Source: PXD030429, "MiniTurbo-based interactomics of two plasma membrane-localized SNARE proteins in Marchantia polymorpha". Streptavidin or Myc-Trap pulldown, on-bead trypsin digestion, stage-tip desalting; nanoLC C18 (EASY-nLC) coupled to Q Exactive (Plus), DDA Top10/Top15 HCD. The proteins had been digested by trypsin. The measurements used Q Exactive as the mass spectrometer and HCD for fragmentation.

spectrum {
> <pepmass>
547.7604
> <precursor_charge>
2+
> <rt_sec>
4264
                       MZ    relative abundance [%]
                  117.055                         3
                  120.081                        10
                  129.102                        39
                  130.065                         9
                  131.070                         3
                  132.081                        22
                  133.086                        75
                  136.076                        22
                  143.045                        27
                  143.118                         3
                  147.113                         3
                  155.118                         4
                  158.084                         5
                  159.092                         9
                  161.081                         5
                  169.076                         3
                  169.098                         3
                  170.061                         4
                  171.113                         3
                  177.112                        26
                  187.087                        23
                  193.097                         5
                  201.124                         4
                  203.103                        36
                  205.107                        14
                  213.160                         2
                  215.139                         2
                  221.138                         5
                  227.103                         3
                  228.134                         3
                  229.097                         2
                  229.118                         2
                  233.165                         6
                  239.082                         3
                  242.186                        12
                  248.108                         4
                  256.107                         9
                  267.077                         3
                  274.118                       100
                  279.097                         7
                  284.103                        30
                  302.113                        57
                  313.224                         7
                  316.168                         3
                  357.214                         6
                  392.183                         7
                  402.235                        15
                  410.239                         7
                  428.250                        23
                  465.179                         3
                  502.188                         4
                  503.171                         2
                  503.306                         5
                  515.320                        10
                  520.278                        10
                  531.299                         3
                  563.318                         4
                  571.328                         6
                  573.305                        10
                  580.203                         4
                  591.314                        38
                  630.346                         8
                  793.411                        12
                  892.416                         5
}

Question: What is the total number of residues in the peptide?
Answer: Peptide length = 9 residues.

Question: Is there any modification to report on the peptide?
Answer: No, none.

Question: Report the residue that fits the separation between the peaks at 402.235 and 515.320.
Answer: The gap equals 113.085 and corresponds to leucine or isoleucine (L/I), which has a residue mass of 113.084.

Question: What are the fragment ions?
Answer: y2 +PS (203.103); y4 +KA (402.235); y5 +I (515.320); y6 +D (630.346); y7 +Y (793.411); b2 +DW (302.113); b3 +Y (465.179); b4 +D (580.203); b7 +IKA (892.416); b2-H2O (284.103); a2 (274.118); internal IKA (313.224); internal DIK (357.214); internal YDI (392.183); internal DIKA (428.250); internal YDIK (520.278); Imm-Y (136.076); Imm-W (159.092)

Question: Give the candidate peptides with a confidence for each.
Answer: DWYDIKAPS [98%]

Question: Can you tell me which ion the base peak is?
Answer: The peak at m/z 274.118 is assigned to a2, which represents the first 2 residues (DW), charge 1+, minus CO.

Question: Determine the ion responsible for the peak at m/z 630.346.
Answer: Ion y6 is the peak at m/z 630.346: the last 6 residues (DIKAPS), charge 1+.